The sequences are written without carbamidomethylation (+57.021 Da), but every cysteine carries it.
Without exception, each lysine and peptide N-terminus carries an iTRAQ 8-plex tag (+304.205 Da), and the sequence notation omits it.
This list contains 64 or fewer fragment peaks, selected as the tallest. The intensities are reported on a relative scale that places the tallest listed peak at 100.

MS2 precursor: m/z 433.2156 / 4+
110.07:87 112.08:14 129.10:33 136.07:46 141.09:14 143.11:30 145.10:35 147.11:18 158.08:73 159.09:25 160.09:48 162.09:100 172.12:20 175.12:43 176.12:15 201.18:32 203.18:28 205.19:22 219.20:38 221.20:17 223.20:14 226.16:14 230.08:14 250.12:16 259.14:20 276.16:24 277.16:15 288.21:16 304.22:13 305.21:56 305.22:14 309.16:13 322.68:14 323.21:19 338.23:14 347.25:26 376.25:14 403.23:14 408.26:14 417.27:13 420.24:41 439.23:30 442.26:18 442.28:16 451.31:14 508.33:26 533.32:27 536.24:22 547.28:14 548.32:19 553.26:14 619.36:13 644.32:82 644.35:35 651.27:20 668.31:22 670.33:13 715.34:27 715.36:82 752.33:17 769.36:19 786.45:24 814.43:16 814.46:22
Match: HSDAVFTDNYTR
Certainty: high
Monoisotopic mass: 1728.8374 Da
Precursor mass error: -2.4 ppm
Bonds covered: 7 of 11
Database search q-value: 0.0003
Protein match: Glucagon / GIP / secretin / VIP family domain-containing protein (CIB4, A0ABI7Y6M4)
Protein's organism: Felis catus
Observed mass: 1728.833 Da
Order not fixed by the main ion series: H1-D3, T7-N9
Ions assigned: imm(H) (110.07), imm(Y) (136.07), y(1) (175.12), y(2)-NH3 (259.14), y(2) (276.16), y(3) (439.23), y(4)-NH3 (536.24), b(3) (644.32), y(5)-NH3 (651.27), b(4) (715.36), y(6)-NH3 (752.33), y(6) (769.36), b(5) (814.43)

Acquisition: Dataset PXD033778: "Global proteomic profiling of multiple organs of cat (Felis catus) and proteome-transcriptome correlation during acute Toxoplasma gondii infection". Taxon: Felis catus. The protease here was trypsin. The spectra were recorded on TripleTOF 5600.